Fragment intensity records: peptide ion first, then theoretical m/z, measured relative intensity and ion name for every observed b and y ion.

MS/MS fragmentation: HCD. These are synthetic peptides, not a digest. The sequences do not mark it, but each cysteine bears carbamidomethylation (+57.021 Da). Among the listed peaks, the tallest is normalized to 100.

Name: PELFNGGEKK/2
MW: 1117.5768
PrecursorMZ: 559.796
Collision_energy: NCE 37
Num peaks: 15
147.113 16 y1
227.103 100 b2
275.208 23 y2
340.187 24 b3
390.206 3 y7(2+)
404.250 3 y3
461.272 6 y4
487.255 2 b4
518.293 19 y5
632.336 27 y6
779.405 38 y7
844.384 2 b8
892.489 46 y8
972.479 1 b9
1021.531 29 y9

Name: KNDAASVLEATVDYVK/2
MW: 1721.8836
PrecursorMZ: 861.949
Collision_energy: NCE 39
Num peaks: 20
147.113 100 y1
243.145 38 b2
246.181 46 y2
358.172 24 b3
400.219 14 b8(2+)
409.245 49 y3
429.209 22 b4
500.259 30 b10(2+)
524.271 49 y4
587.278 14 b6
623.340 16 y5
686.347 46 b7
724.388 22 y6
795.425 22 y7
799.431 27 b8
924.467 22 y8
928.473 24 b9
999.511 22 b10
1037.551 11 y9
1314.654 11 b13

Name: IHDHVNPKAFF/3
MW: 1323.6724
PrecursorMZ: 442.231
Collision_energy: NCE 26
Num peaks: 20
166.086 99 y1
251.150 16 b2
252.122 8 b4(2+)
301.656 15 b5(2+)
313.155 15 y2
358.677 55 b6(2+)
366.177 8 b3
471.251 12 b8(2+)
503.236 54 b4
506.770 25 b9(2+)
512.287 9 y4
537.772 35 y9(2+)
580.304 52 b10(2+)
602.305 12 b5
606.301 100 y10(2+)
609.340 60 y5
716.347 21 b6
723.382 26 y6
822.451 6 y7
959.510 6 y8

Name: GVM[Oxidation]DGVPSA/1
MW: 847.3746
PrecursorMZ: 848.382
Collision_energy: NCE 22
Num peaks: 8
274.140 9 y3
304.133 2 b3
419.159 6 b4
476.181 6 b5
575.249 100 b6
672.302 2 b7
692.292 1 y7
759.334 3 b8

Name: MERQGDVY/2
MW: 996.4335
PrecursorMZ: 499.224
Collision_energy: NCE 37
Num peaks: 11
182.081 26 y1
261.090 2 b2
281.150 2 y2
359.153 4 b6(2+)
417.191 5 b3
545.250 1 b4
602.271 3 b5
717.298 100 b6
737.358 3 y6
816.367 6 b7
866.400 3 y7

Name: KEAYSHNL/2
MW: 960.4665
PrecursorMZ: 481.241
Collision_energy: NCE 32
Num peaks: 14
132.102 12 y1
246.145 62 y2
258.145 19 b2
329.182 12 b3
358.672 100 b6(2+)
383.204 100 y3
415.693 81 b7(2+)
470.236 75 y4
492.245 12 b4
579.277 44 b5
633.299 37 y5
704.336 100 y6
716.336 87 b6
833.379 94 y7